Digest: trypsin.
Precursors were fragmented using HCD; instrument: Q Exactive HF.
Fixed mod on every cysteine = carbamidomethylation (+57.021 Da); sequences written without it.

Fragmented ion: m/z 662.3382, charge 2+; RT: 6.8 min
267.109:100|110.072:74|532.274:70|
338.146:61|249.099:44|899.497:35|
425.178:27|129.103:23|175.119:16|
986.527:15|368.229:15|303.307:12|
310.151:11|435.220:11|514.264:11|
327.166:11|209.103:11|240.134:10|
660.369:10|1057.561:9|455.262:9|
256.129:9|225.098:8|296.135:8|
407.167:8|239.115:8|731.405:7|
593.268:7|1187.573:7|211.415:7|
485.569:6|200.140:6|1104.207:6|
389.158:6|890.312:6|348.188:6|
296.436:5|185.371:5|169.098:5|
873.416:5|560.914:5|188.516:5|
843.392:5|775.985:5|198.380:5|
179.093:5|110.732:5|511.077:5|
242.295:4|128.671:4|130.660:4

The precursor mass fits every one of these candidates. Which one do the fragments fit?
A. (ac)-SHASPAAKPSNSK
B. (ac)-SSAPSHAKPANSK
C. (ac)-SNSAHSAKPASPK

Option A: (ac)-SHASPAAKPSNSK.

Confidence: 0.99
Explained peaks:
immonium H 110.072
y1-18 129.103
PA internal 169.098
AK internal 200.140
HA internal 209.103
a2 239.115
PAA internal 240.134
b2-18 249.099
ASP internal 256.129
b2 267.109
HAS internal 296.135
a3 310.151
ASPA internal 327.166
b3 338.146
y3 348.188
PAAK internal 368.229
b4-18 407.167
b4 425.178
y4 435.220
y5-18 514.264
y5 532.274
b6 593.268
y6 660.369
y7 731.405
y9 899.497
y10 986.527
y11 1057.561